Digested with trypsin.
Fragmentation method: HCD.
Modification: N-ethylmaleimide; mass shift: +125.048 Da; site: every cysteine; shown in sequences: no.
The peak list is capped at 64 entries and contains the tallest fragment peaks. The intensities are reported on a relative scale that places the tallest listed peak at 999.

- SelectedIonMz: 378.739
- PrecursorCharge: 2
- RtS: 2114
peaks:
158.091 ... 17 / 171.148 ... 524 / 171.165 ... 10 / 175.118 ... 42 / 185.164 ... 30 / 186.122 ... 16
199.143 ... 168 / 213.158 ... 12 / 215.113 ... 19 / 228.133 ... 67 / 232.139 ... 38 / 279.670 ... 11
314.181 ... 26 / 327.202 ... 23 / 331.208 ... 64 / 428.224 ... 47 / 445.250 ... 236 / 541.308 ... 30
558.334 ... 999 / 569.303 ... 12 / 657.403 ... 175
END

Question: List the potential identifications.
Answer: VVLNVGR
Confidence: firm, 99%

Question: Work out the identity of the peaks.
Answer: y1-NH3 = 158.091; a2 = 171.148; y1 = 175.118; int VL-CO = 185.164; b2 = 199.143; int VL = 213.158; y2-NH3 = 215.113; int LN = 228.133; y2 = 232.139; y5²⁺ = 279.670; y3-NH3 = 314.181; int VLN = 327.202; y3 = 331.208; y4-NH3 = 428.224; y4 = 445.250; y5-NH3 = 541.308; y5 = 558.334; y6 = 657.403

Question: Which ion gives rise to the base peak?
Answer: m/z 558.334 is due to y5, that is, the last 5 residues (LNVGR), charge 1+.